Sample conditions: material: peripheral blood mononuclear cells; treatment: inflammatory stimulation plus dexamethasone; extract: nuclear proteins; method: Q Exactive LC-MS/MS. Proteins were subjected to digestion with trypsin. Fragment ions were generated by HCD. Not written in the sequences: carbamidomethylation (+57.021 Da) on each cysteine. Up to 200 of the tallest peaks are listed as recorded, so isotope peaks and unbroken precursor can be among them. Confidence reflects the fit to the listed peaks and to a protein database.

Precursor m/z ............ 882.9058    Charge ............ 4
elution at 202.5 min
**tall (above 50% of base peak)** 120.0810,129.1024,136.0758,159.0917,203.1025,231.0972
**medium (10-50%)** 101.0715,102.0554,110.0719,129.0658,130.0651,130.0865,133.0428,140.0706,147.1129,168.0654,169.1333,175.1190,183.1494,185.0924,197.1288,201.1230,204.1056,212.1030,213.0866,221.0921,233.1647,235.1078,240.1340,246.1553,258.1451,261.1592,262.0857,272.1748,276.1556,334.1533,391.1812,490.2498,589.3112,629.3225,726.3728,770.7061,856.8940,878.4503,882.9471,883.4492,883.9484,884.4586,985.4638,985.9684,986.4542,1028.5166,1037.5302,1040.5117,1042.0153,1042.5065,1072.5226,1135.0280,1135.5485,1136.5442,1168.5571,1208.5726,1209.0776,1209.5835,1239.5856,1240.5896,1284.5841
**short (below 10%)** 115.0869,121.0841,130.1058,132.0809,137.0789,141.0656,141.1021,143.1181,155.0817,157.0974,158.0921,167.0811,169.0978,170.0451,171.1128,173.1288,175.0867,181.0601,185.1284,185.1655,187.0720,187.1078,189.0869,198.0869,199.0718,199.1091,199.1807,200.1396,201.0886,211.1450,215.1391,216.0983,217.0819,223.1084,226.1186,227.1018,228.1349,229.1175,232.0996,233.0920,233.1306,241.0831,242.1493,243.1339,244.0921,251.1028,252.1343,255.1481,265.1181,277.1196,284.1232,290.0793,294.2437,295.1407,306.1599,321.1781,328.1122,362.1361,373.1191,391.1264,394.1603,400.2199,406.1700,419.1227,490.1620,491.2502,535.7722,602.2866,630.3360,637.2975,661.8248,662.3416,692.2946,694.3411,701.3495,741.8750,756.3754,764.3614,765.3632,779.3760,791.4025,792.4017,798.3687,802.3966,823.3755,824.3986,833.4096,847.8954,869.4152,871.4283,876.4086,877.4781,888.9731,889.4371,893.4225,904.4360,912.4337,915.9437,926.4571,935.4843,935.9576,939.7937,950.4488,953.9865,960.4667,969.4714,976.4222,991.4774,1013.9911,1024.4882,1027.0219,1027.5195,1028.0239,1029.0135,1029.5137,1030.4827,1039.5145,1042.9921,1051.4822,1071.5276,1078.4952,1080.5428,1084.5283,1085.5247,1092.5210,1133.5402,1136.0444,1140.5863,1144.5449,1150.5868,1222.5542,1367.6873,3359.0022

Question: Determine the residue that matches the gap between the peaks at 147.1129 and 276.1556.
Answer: The observed gap, 129.0427, agrees with the residue mass of glutamate (E), 129.0426.

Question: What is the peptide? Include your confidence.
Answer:
#1 TEYSEENM(+15.99)LFWLACEELKAEANQHVVDEK: firm

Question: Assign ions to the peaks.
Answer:
  120.0810 immonium F
  136.0758 immonium Y
  129.1024 y1-H2O
  231.0972 b2
  203.1025 a2
  159.0917 immonium W
  110.0719 immonium H
  258.1451 y2-H2O
  101.0715 immonium Q
  276.1556 y2
  490.2498 y4
  102.0554 immonium E
  1209.5835 y20²⁺ 2nd isotope
  726.3728 y6
  147.1129 y1
  233.1647 LF-CO internal
  261.1592 LF internal
  1239.5856 y11
  213.0866 b2-H2O
  130.0865 y1-NH3
  1240.5896 y11 isotope
  133.0428 immonium C(cam)
  1208.5726 y20²⁺
  985.4638 y17²⁺
  589.3112 y5
  391.1812 y3
  1042.0153 y18²⁺
  985.9684 y17²⁺ isotope
  334.1533 FW internal
  262.0857 NM(+15.99) internal
  1168.5571 y10
  1135.0280 y19²⁺
  1209.0776 y20²⁺ isotope
  204.1056 a2 isotope
  217.0819 SE internal
  216.0983 EN-CO internal
  232.0996 b2 isotope
  244.0921 EN internal
  419.1227 CEE internal
  137.0789 immonium Y isotope
  491.2502 y4 isotope
  1039.5145 y9
  950.4488 y8-H2O
  373.1191 ENM(+15.99)-H2O internal
  223.1084 YS-CO internal
  121.0841 immonium F isotope
  215.1391 EL-CO internal
  251.1028 YS internal
  1222.5542 y11-NH3
  394.1603 b3
  1367.6873 y12
  290.0793 CE internal
  199.0718 SE-H2O internal
  185.1284 LA internal
  490.1620 ACEE internal
  200.1396 KA internal
  243.1339 EL internal
  391.1264 ENM(+15.99) internal
  233.0920 YS-H2O internal
  130.1058 y1-H2O isotope
  189.0869 SE-CO internal
  306.1599 FW-CO internal
  400.2199 KAEA internal
  201.0886 AE internal

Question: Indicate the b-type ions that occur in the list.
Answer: b2 and b3.